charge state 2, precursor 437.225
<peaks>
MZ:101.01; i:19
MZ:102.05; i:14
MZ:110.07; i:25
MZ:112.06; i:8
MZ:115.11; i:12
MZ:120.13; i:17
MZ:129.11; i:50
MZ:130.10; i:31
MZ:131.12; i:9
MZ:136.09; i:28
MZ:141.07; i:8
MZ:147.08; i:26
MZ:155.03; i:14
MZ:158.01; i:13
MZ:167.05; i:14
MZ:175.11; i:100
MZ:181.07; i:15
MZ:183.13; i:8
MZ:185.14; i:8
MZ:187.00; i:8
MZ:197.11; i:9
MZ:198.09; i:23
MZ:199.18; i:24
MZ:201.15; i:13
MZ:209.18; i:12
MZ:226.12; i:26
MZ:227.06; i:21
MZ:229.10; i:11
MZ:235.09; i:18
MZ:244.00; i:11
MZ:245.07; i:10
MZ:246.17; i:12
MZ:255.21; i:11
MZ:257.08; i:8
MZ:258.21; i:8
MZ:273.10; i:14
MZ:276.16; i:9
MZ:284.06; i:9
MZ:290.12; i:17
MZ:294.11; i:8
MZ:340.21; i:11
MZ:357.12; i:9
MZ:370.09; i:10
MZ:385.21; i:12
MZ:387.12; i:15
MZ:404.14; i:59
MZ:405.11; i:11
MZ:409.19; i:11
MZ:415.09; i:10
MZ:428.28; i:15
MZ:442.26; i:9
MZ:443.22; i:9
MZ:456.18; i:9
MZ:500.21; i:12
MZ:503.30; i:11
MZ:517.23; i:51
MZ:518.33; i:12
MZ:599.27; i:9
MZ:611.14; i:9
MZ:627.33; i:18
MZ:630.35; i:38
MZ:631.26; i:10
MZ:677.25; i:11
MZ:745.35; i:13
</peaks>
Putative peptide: QDLLNDR, probability 99%
Theoretical neutral mass: 872.4352 Da
Protein match: Uncharacterized oxidoreductase YciK (yciK, P31808)
Neutral mass: 872.435 Da
Residues whose order the peaks leave open: none
Peak labels:
- 101.01: a1
- 175.11: y1
- 226.12: b2-H2O
- 244.00: b2
- 273.10: y2-NH3
- 290.12: y2
- 340.21: b3-NH3
- 357.12: b3
- 387.12: y3-NH3
- 404.14: y3
- 405.11: y3 M+1
- 428.28: precursor-H2O 2+
- 500.21: y4-NH3
- 517.23: y4
- 518.33: y4 M+1
- 630.35: y5
- 631.26: y5 M+1
- 745.35: y6

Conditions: Species sampled: Escherichia coli. Recorded for this sample: material: cells. Proteolytic enzyme: trypsin. The peptides were measured on Orbitrap Fusion Lumos. Fragment tolerance: 0.5 m/z.